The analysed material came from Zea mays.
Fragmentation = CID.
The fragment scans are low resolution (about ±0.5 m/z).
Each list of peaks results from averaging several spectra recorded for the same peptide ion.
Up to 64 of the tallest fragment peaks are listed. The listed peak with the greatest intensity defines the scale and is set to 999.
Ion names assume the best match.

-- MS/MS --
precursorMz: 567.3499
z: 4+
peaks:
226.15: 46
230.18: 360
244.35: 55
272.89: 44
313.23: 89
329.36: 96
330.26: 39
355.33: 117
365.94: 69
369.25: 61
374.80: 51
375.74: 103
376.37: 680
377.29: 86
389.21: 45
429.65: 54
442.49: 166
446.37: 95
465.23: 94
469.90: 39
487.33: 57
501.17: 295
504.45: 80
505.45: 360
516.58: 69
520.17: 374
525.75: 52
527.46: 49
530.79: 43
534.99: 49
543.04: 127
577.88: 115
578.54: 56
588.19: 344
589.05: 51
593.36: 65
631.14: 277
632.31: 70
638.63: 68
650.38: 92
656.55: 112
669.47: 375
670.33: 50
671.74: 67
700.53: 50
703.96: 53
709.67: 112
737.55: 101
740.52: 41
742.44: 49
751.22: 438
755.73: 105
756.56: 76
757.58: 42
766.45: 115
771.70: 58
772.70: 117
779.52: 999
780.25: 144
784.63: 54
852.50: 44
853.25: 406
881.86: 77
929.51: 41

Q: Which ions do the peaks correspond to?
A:
  376.37 y1
  505.45 y2
  355.33 y4²⁺
  766.45 y5
  929.51 y6
  577.88 y8²⁺
  329.36 b1
  442.49 b2
  656.55 b4
  755.73 b5
  669.47 b8²⁺
  751.22 b9²⁺
  779.52 b10²⁺
  853.25 b11²⁺
  638.63 b4-H2O
  737.55 b5-H2O
  527.46 a3
  377.29 y1 iso1

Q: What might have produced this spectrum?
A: {"(+229.16)-VLLTVK(+229.16)PQYGFGEK(+229.16)": "very strong, 99%"}

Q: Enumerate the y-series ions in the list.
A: y1, y2, y4, y5, y6 and y8.

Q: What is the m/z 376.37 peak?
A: At m/z 376.37 the ion is y1, which denotes the last residue (K), charge 1+.

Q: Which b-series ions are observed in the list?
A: b1, b2, b4, b5, b8, b9, b10 and b11.